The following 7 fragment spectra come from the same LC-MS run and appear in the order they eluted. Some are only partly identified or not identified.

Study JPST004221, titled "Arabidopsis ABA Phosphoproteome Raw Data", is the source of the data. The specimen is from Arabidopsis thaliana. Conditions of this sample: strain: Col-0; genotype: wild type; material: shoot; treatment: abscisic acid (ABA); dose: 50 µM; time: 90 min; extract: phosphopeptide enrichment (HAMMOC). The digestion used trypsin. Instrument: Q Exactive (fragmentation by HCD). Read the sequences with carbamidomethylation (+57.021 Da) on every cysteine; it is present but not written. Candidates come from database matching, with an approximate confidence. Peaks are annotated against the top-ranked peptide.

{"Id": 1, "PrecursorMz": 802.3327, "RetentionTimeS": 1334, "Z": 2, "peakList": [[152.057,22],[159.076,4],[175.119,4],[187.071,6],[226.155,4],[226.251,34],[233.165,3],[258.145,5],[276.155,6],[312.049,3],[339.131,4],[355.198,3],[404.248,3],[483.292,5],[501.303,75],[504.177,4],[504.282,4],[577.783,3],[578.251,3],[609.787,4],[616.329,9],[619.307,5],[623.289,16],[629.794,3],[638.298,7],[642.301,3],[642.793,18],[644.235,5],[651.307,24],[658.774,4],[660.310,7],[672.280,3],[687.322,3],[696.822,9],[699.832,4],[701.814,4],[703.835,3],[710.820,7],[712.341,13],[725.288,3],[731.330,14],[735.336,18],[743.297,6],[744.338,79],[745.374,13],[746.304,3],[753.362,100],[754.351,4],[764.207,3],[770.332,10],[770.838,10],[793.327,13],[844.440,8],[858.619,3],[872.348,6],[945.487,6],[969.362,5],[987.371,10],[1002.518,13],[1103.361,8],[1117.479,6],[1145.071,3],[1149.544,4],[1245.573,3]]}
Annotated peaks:
| m/z | ion |
|---|---|
| 501.303 | y4 |
| 793.327 | prec-H2O^2+ |
| 1002.518 | y9 |
| 745.374 | y6 |
| 770.838 | prec-CH4SO^2+ isotope |
| 770.332 | prec-CH4SO^2+ |
| 616.329 | y5 |
| 1103.361 | b10 |
| 844.440 | y7 |
| 660.310 | y12-H3PO4^2+ |
| 276.155 | y2 |
| 187.071 | b2 |
| 945.487 | y8 |
| 483.292 | y4-H2O |
| 258.145 | y2-H2O |
| 609.787 | y11-H3PO4^2+ |
| 504.177 | b5-H3PO4 |
| 1149.544 | y10 |
| 159.076 | a2 |
| 658.774 | y11^2+ |
| 355.198 | internal-PKE |
| 404.248 | y3 |
Peptide call: DATS[Phospho]M[Oxidation]GTVEDPKEK 0.99
Precursor error: +1.5 ppm; Order taken from the database: D1-A2, E13-K14

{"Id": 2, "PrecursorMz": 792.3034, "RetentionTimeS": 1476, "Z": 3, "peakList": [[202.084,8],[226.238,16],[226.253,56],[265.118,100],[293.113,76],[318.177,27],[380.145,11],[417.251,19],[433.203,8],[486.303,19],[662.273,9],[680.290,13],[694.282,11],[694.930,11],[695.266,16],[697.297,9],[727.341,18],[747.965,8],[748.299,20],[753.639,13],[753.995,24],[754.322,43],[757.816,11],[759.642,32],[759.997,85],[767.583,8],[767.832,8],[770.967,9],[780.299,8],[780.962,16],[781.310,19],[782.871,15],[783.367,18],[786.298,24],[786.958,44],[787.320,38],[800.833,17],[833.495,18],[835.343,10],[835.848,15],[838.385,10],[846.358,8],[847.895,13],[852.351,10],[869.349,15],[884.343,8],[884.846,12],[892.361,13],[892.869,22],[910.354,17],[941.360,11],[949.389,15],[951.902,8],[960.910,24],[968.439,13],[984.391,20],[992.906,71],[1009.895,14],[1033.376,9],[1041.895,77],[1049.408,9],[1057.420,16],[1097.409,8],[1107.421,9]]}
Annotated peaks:
| m/z | ion |
|---|---|
| 265.118 | a2 |
| 1041.895 | y19^2+ |
| 293.113 | b2 |
| 992.906 | y19-H3PO4^2+ |
| 759.642 | prec-H3PO4^3+ |
| 318.177 | y4 |
| 786.298 | prec-H2O^3+ |
| 781.310 | y8 |
| 800.833 | y15^2+ |
| 910.354 | y9 |
| 1057.420 | y10 |
| 695.266 | y19^3+ isotope |
| 835.848 | y16-H3PO4^2+ isotope |
| 949.389 | y18-H3PO4^2+ |
| 1009.895 | y19-CH4SO^2+ |
| 884.846 | y16^2+ isotope |
| 694.930 | y19^3+ |
| 941.360 | y17^2+ |
| 380.145 | b3 |
| 694.282 | y7 |
| 835.343 | y16-H3PO4^2+ |
| 770.967 | prec-CH4SO^3+ |
| 1033.376 | y19-NH3^2+ |
| 884.343 | y16^2+ |
| 846.358 | y9-CH4SO |
| 1097.409 | y20-H2O^2+ |
| 202.084 | internal-SN |
| 433.203 | y5 |
Peptide call: YESNNS[Phospho]SGNREFESNM[Oxidation]DGGGK 0.90; or YESNNSS[Phospho]GNREFESNM[Oxidation]DGGGK 0.05
Same sequence; the site is what is uncertain.
Precursor error: +3.3 ppm; Order taken from the database: Y1-E2, S7-E11, N15-M16, G18-K21

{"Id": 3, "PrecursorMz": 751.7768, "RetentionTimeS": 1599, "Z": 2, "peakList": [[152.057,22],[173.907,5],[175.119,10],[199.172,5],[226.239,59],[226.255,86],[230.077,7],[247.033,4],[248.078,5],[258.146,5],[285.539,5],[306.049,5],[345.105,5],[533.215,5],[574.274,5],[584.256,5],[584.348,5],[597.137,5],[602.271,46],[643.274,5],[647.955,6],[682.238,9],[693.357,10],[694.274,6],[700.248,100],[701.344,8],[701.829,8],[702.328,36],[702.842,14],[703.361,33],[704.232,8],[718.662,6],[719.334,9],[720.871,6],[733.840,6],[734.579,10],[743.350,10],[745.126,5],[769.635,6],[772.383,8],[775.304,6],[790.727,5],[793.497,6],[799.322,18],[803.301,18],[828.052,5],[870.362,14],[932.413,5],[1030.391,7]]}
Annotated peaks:
| m/z | ion |
|---|---|
| 700.248 | y5 |
| 602.271 | y5-H3PO4 |
| 799.322 | y6 |
| 803.301 | b7 |
| 870.362 | y7 |
| 175.119 | y1 |
| 682.238 | y5-H2O |
| 704.232 | b6 |
| 701.344 | y6-H3PO4 |
| 772.383 | y7-H3PO4 |
| 230.077 | b2 |
| 1030.391 | y8 |
| 775.304 | a7 |
| 345.105 | b3 |
| 932.413 | y8-H3PO4 |
Peptide call: NDDQCAVPTCS[Phospho]R 0.85; or NDDQCAVPT[Phospho]CSR 0.15
Same sequence; the site is what is uncertain.
Precursor error: +4.2 ppm; Order taken from the database: N1-D2, P8-S11

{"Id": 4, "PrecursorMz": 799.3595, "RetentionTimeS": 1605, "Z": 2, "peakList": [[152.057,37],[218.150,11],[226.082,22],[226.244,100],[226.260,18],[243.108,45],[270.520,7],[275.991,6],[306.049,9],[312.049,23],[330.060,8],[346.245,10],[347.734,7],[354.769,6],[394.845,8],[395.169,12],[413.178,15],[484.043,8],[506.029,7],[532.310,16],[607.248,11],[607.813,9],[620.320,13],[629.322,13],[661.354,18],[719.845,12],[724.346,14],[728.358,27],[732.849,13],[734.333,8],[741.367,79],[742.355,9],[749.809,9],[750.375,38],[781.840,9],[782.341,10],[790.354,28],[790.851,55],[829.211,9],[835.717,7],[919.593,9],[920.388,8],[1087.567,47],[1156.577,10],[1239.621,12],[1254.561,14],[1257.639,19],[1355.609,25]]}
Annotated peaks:
| m/z | ion |
|---|---|
| 790.851 | prec-NH3^2+ |
| 1087.567 | y10 |
| 243.108 | b2 |
| 750.375 | prec-H3PO4^2+ |
| 790.354 | prec-H2O^2+ |
| 1355.609 | y12 |
| 226.082 | b2-NH3 |
| 1257.639 | y12-H3PO4 |
| 661.354 | y6 |
| 532.310 | y5 |
| 413.178 | b4-H3PO4 |
| 1254.561 | y11 |
| 629.322 | y12-H3PO4^2+ |
| 218.150 | y2 |
| 1156.577 | y11-H3PO4 |
| 346.245 | y3 |
Peptide call: NQTS[Phospho]PESIEADKAK 0.95
Precursor error: +0.8 ppm; Order taken from the database: N1-Q2, P5-I8, A10-D11, A13-K14

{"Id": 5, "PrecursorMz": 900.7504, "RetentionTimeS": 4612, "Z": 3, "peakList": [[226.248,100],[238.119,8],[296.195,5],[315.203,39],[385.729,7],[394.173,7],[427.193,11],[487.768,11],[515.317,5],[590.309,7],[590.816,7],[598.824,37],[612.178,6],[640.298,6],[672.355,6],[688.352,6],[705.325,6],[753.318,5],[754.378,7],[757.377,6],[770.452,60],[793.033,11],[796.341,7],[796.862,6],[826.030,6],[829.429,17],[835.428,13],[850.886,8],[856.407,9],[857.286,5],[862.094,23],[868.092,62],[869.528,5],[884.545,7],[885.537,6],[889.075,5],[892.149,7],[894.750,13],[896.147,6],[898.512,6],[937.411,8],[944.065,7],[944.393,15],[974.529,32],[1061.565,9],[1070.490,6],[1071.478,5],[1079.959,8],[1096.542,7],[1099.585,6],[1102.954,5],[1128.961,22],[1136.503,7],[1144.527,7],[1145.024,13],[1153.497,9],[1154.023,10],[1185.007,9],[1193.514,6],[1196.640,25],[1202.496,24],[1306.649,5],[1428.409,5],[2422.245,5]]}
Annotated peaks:
| m/z | ion |
|---|---|
| 868.092 | prec-H3PO4^3+ |
| 315.203 | y3 |
| 974.529 | y9 |
| 1202.496 | b10-H2O |
| 1145.024 | y22-H2O^2+ |
| 894.750 | prec-H2O^3+ |
| 487.768 | y9^2+ |
| 1154.023 | y22^2+ |
| 1061.565 | y10 |
| 1185.007 | b22-NH3^2+ |
| 937.411 | y18^2+ |
| 1144.527 | b22-H3PO4^2+ |
| 394.173 | b3 |
| 688.352 | y14-H2O^2+ |
| 1193.514 | b22^2+ |
| 296.195 | b3-H3PO4 |
| 515.317 | y5 |
| 1306.649 | y13 |
Peptide call: ILS[Phospho]PAHKPES[Phospho]SSGTSSPSQFSLPAK 0.25; or ILS[Phospho]PAHKPESSS[Phospho]GTSSPSQFSLPAK 0.20; or ILS[Phospho]PAHKPESS[Phospho]SGTSSPSQFSLPAK 0.15; or ILS[Phospho]PAHKPESSSGTS[Phospho]SPSQFSLPAK 0.15
Same sequence; the site is what is uncertain.

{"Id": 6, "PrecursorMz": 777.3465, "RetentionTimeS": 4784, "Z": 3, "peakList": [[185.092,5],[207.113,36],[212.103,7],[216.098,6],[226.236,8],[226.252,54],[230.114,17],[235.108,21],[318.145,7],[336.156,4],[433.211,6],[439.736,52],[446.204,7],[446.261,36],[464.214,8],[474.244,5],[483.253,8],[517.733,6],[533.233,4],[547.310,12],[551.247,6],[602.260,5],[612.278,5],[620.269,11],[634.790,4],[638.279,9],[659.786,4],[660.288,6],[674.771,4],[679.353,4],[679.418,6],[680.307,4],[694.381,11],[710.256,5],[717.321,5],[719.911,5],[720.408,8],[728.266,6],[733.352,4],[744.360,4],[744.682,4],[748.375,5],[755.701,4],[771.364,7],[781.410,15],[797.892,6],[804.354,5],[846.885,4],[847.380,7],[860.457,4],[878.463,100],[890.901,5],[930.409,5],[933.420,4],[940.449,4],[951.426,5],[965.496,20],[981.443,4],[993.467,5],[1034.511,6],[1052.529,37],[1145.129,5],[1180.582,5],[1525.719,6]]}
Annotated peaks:
| m/z | ion |
|---|---|
| 878.463 | y8 |
| 439.736 | y8^2+ |
| 1052.529 | y10 |
| 446.261 | y4 |
| 207.113 | a2 |
| 235.108 | b2 |
| 965.496 | y9 |
| 230.114 | internal-TQ |
| 781.410 | y7 |
| 547.310 | y5 |
| 694.381 | y6 |
| 620.269 | b6-H2O |
| 638.279 | b6 |
| 483.253 | y9^2+ |
| 464.214 | b4 |
| 446.204 | b4-H2O |
| 847.380 | y15^2+ isotope |
| 212.103 | internal-TQ-H2O |
| 318.145 | b3-H2O |
| 551.247 | b5 |
| 797.892 | y15-H3PO4^2+ |
| 728.266 | internal-PS[Phospho]FTQS |
| 216.098 | internal-QS |
| 433.211 | internal-PSFT |
| 1034.511 | y10-H2O |
| 185.092 | internal-SP |
| 804.354 | b8-H3PO4 |
| 1180.582 | y11 |
| 951.426 | b9-H3PO4 |
| 474.244 | y9-H2O^2+ |
| 717.321 | b7-H2O |
| 860.457 | y8-H2O |
| 533.233 | b5-H2O |
| 336.156 | b3 |
| 846.885 | y15^2+ |
| 744.682 | prec-H3PO4^3+ |
Peptide call: SFTQSSPS[Phospho]FTQSSPSFTPTTK 0.85; or SFTQSSPSFT[Phospho]QSSPSFTPTTK 0.15
Same sequence; the site is what is uncertain.
Precursor error: +1.1 ppm; Order taken from the database: S1-F2, P7-T10, P18-K21

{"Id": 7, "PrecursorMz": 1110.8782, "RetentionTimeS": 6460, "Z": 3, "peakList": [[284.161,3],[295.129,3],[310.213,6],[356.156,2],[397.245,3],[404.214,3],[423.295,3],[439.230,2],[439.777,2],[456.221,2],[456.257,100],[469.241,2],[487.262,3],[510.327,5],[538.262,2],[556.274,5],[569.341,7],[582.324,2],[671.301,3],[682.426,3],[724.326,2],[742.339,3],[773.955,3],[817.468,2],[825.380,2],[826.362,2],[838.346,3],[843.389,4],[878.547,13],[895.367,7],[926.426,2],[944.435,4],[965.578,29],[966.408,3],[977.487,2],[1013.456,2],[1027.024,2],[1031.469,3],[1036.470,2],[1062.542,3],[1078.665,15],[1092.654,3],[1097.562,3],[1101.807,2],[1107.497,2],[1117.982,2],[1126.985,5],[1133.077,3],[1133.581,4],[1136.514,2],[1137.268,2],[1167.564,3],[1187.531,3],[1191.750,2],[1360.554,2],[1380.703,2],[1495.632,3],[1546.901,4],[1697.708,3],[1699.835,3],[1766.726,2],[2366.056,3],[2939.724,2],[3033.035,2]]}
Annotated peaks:
| m/z | ion |
|---|---|
| 456.257 | y4 |
| 965.578 | y9 |
| 1078.665 | y10 |
| 878.547 | y8 |
| 569.341 | y5 |
| 310.213 | internal-PVL |
| 556.274 | b6 |
| 1546.901 | y15 |
| 944.435 | b10 |
| 843.389 | b9 |
| 682.426 | y6 |
| 397.245 | internal-ISPV |
| 773.955 | y15^2+ |
| 671.301 | b7 |
| 1495.632 | b15 |
| 423.295 | internal-PVLI |
| 284.161 | internal-SPV |
| 742.339 | b8 |
| 1187.531 | b13-H3PO4 |
| 1031.469 | b11 |
| 1697.708 | b17 |
| 2366.056 | b24 |
| 1191.750 | y11 |
| 926.426 | b10-H2O |
| 1766.726 | b18-H2O |
| 439.777 | y8^2+ |
| 356.156 | internal-PSGN |
| 724.326 | b8-H2O |
| 439.230 | y4-NH3 |
| 582.324 | internal-PSGNLI |
| 1013.456 | b11-H2O |
| 469.241 | internal-PSGNL |
| 538.262 | b6-H2O |
| 817.468 | y16^2+ |
| 825.380 | b9-H2O |
| 826.362 | b9-NH3 |
Peptide call: SQSGPVDATTSSS[Phospho]PLSDSPSGNLISPVLIPPSR 0.80; or SQSGPVDATTSS[Phospho]SPLSDSPSGNLISPVLIPPSR 0.15
Same sequence; the site is what is uncertain.